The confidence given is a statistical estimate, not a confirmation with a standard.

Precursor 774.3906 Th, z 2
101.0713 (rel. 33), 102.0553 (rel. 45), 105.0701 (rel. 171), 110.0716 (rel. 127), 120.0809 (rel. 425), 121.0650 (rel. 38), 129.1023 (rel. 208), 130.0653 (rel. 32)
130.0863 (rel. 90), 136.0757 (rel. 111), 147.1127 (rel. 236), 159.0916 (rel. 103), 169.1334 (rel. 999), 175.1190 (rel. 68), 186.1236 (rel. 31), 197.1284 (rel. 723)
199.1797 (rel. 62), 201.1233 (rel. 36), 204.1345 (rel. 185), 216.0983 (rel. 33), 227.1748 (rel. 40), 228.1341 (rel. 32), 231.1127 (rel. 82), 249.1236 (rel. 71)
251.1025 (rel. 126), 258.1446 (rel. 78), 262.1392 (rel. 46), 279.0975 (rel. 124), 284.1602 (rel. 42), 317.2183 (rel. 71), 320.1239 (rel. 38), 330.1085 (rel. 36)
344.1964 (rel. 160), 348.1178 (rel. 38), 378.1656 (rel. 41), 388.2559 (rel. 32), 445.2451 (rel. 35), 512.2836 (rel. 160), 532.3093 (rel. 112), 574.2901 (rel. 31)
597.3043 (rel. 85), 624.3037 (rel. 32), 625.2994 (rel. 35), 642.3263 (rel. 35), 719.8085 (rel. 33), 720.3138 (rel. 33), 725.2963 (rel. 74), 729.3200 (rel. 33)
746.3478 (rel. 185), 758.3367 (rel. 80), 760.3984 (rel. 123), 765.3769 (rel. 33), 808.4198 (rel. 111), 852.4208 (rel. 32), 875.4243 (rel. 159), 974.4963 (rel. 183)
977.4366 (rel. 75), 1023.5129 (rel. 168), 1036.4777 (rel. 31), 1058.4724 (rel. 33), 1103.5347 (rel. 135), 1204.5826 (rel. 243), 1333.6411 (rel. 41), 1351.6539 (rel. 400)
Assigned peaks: 147.11 y1, 262.14 y2, 512.28 y4, 760.40 y6, 875.42 y7, 974.50 y8, 1103.53 y9, 1204.58 y10, 1351.65 y11, 197.13 b2, 344.20 b3, 445.25 b4, 574.29 b5, 129.10 y1-H2O, 130.09 y1-NH3, 642.33 y5-NH3, 1333.64 y11-H2O, 169.13 a2, 231.11 internal-FT-H2O, 249.12 internal-FT, 378.17 internal-FTE, 102.06 imm(E), 110.07 imm(H), 120.08 imm(F)
Match: PVFTEVDTFHLDK
Confidence in the match: 99%
Mods: none | Monoisotopic mass: 1546.7668 Da | Precursor error: -0.1 ppm | Intensity explained: 64% | Cleavages seen: 9 of 12 | Protein: Protein Z-dependent protease inhibitor (SERPINA10, Q9UK55) | Position in protein: 248-260 | Residues whose order the peaks leave open: P1-V2, T8-F9, H10-L11

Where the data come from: Taxon: Homo sapiens. Experimental condition: extract: depleted plasma, basic reversed-phase peptide fraction; fraction: 6. Fragmentation mode: HCD.